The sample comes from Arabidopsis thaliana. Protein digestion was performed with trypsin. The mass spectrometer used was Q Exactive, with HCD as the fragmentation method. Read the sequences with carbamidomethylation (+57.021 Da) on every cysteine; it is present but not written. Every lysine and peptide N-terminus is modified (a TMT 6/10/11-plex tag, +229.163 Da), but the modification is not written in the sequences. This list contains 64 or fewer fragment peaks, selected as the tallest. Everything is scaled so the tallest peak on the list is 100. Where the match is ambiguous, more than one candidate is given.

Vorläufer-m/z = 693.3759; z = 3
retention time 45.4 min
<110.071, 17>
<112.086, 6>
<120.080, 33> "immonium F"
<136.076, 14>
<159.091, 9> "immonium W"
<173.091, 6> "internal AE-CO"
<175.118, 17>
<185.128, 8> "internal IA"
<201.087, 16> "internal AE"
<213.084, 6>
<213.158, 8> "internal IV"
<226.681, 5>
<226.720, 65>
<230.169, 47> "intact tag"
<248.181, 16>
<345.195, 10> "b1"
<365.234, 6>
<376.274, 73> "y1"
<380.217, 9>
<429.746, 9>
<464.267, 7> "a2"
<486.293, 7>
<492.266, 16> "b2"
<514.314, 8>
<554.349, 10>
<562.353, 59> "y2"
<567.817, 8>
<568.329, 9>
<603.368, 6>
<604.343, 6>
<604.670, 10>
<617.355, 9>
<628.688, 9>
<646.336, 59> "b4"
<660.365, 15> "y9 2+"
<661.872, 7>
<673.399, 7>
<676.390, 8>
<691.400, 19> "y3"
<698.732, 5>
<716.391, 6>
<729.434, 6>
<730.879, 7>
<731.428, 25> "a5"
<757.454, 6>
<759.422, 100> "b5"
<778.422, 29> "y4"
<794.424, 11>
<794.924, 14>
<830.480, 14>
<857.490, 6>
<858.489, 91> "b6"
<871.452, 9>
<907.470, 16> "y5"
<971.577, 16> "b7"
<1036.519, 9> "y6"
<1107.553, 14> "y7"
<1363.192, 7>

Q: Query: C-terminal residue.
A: It is lysine (K).

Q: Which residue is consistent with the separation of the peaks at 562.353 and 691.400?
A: They sit 129.047 apart, and that matches glutamate (E) (residue mass 129.043).

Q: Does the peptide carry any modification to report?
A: No modifications to list.

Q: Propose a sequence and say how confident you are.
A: DFPGIVIAEESEWK (near certain, 99%)

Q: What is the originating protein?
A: Epimerase family protein SDR39U1 homolog, chloroplastic (GC1, Q9SJU9), residues 90 to 103 (not unique: other genes encoding it, 1).